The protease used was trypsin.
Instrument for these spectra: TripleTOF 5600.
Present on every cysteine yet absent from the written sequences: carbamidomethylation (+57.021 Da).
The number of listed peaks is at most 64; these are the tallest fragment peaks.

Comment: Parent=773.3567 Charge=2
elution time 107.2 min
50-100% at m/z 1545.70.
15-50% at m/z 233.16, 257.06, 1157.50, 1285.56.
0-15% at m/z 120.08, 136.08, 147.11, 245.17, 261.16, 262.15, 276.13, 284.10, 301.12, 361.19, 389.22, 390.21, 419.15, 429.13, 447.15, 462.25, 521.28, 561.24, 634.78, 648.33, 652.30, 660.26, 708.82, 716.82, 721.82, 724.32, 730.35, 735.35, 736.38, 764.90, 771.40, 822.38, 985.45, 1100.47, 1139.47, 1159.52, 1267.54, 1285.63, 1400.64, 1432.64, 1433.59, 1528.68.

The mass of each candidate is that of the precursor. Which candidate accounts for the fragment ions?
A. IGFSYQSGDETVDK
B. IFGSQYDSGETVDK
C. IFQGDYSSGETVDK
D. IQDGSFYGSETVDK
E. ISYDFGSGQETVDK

Choice C (IFQGDYSSGETVDK).

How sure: very high
Peaks accounted for: 136.08 = imm Y, 233.16 = a2, 261.16 = b2, 276.13 = int(FQ), 389.22 = b3, 462.25 = y4, 648.33 = y6, 716.82 = y13++, 735.35 = y7, 822.38 = y8, 985.45 = y9, 1100.47 = y10, 1139.47 = y11-H2O, 1157.50 = y11, 1267.54 = b12-NH3, 1285.56 = y12, 1432.64 = y13, 1545.70 = precursor